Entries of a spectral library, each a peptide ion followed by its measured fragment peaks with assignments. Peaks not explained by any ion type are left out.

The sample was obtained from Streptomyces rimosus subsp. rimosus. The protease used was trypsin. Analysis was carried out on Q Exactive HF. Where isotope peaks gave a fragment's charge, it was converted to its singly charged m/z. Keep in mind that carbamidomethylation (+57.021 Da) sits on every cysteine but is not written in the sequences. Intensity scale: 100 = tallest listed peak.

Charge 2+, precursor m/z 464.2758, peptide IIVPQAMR
70.066: I = 46 imm P
72.082: I = 51 imm V
84.045: I = 5 imm Q-NH3
86.097: I = 100 imm L/I
101.072: I = 4 imm Q
104.054: I = 4 imm M
158.093: I = 5 y1-NH3
175.119: I = 26 y1
197.129: I = 4 int. VP
199.181: I = 56 a2
226.119: I = 5 int. PQ
227.176: I = 48 b2
505.256: I = 6 y4
602.309: I = 91 y5
701.378: I = 35 y6
814.462: I = 4 y7
Match probability: 99%

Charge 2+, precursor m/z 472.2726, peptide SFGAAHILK
84.082: I = 19 imm K-NH3
86.097: I = 56 imm L/I
110.072: I = 32 imm H
120.081: I = 27 imm F
129.103: I = 27 y1-H2O
130.087: I = 9 y1-NH3
147.113: I = 18 y1
207.114: I = 100 a2
235.108: I = 10 b2
251.151: I = 7 int. HI
260.198: I = 16 y2
292.131: I = 5 b3
322.188: I = 4 int. AHI
337.163: I = 18 int. GAAH
709.437: I = 31 y7
Match probability: 98%